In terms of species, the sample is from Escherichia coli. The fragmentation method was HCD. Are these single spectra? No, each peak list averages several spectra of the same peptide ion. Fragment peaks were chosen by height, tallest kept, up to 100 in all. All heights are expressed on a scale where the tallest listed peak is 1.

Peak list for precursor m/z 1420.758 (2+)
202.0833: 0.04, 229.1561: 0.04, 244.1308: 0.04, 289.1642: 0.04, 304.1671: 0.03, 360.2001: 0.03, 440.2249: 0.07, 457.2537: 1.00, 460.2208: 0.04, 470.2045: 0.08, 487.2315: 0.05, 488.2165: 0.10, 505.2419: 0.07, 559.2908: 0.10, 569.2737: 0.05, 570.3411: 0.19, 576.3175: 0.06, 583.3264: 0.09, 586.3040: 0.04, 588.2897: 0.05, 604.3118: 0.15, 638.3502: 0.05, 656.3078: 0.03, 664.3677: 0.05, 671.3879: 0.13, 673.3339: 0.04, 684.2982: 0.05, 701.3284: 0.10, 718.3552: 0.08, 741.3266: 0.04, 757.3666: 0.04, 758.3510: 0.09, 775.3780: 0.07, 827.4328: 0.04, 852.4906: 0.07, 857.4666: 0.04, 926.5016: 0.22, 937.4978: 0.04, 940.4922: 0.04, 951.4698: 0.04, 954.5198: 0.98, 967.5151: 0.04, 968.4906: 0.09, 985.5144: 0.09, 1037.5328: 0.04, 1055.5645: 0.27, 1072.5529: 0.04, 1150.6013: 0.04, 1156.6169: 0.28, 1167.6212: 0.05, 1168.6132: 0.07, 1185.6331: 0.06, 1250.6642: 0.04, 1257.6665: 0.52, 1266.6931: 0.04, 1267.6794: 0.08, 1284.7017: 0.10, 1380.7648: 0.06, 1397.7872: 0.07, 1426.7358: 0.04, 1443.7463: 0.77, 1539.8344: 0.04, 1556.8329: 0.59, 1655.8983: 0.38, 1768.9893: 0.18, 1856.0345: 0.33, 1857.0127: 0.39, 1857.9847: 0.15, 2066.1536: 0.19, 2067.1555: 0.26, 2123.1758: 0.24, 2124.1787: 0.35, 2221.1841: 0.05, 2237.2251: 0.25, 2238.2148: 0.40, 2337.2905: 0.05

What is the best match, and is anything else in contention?
FGVSNVNGPISLVIWTTTPWTLPANR
Confidence: very high

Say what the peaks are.
int(SN) 202.0833 | int(GVS) 244.1308 | y2 289.1642 | b3 304.1671 | y3 360.2001 | y4-17 440.2249 | y4 457.2537 | b5-18 487.2315 | b5-17 488.2165 | b5 505.2419 | y5 570.3411 | a6 576.3175 | b6-18 586.3040 | b6 604.3118 | y6 671.3879 | b7-17 701.3284 | b7 718.3552 | b8-18 757.3666 | b8-17 758.3510 | b8 775.3780 | y7 857.4666 | y8-17 937.4978 | y8 954.5198 | b10-17 968.4906 | b10 985.5144 | y9 1055.5645 | b11 1072.5529 | y10 1156.6169 | b12-18 1167.6212 | b12-18 isotope 1168.6132 | b12 1185.6331 | y11 1257.6665 | b13-18 1266.6931 | b13-17 1267.6794 | b13 1284.7017 | b14-17 1380.7648 | b14 1397.7872 | y12 1443.7463 | y13 1556.8329 | y14 1655.8983 | y15 1768.9893 | y18 2066.1536 | y18 isotope 2067.1555 | y19 2123.1758 | y19 isotope 2124.1787 | y20 2237.2251 | y20 isotope 2238.2148

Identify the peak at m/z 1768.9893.
m/z 1768.9893 is due to y15, that is, the last 15 residues (LVIWTTTPWTLPANR), charge 1+.

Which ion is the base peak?
m/z 457.2537 is identified as y4, representing the last 4 residues (PANR), charge 1+.